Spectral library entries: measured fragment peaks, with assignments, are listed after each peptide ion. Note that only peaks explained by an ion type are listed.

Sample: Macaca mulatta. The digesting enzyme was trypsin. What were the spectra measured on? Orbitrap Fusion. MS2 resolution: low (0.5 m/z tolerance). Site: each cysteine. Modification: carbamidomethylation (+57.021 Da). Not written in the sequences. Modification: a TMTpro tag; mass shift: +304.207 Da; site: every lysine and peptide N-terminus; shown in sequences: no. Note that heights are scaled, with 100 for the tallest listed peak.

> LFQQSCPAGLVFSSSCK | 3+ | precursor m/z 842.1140
451.26	28	y1
611.36	100	y2
612.36	18	y2 13C
647.36	17	b9^2+
698.37	53	y3
699.32	12	y3 13C
703.82	52	b10^2+
728.84	16	y11^2+
753.34	87	b11^2+
785.41	37	y4
808.97	10	y12^2+
826.94	34	b12^2+
870.40	30	b13^2+
872.41	40	y5
873.41	14	y5 13C
904.94	17	b14-H2O^2+
948.47	14	b15-H2O^2+
1019.49	34	y6
1020.50	15	y6 13C
1068.45	23	b6
1069.47	14	b6 13C
1118.57	10	y7
1505.84	15	b11
Match confidence: 0.99

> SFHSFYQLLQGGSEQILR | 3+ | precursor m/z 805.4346
529.24	14	y4
601.28	51	b7^2+
657.83	100	b8^2+
658.34	58	y5
714.35	59	b9^2+
745.39	11	y6
778.41	74	b10^2+
835.87	11	b12^2+
859.39	80	y8
860.32	26	y8 13C
870.05	14	y15^2+ or b13-H2O^2+
938.53	19	y16^2+
943.46	9	b14^2+
970.46	13	y9-NH3
987.50	45	y9
988.52	35	y9 13C
1064.02	16	b16^2+
1100.56	23	y10
1101.56	17	y10 13C
1120.55	20	b17^2+
1213.64	9	y11
Match confidence: 0.99